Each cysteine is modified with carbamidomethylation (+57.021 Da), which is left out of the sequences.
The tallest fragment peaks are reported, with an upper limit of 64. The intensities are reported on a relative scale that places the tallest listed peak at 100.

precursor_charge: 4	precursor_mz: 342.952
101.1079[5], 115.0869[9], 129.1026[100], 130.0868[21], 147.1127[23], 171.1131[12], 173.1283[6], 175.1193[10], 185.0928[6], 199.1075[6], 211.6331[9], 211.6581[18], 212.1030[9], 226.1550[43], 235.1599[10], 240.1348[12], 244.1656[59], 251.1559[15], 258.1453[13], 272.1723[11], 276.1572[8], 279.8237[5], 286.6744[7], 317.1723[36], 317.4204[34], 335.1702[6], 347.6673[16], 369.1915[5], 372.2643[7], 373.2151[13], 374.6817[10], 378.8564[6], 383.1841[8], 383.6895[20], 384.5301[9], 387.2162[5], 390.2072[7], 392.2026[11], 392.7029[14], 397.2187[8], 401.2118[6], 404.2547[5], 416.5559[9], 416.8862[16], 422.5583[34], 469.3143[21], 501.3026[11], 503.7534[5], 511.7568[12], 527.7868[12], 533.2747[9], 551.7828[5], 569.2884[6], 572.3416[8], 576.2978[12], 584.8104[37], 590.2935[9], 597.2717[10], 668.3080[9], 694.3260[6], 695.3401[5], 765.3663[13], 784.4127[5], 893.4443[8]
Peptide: KGKPSSDTVPKPK
How sure: 0.90
PTMs: none | Molecular formula: C60H105N17O19 | Calculated monoisotopic mass: 1367.7773 Da | Explained intensity: 34% | Cleavages seen: 5 of 12 | Source protein: DNA topoisomerase 2-beta (TOP2B, Q02880) | Residues: 1496-1508 | Species: Homo sapiens | Residues the ladder does not order: K1-T8
What each peak is:
147.1127,y(1)
244.1656,y(2)
372.2643,y(3)
469.3143,y(4)
235.1599,y(4)++
401.2118,b(8)++
129.1026,y(1)-H2O
130.0868,y(1)-NH3
226.1550,y(2)-H2O
392.2026,b(8)-H2O++
101.1079,a(1)

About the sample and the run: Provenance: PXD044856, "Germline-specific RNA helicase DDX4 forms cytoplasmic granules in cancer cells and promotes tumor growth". Organism: Homo sapiens. Sample conditions: treatment: anti-DDX4 immunoprecipitation; extract: immunoprecipitate. Protease: trypsin. Fragmentation: HCD; instrument: LTQ Orbitrap Elite.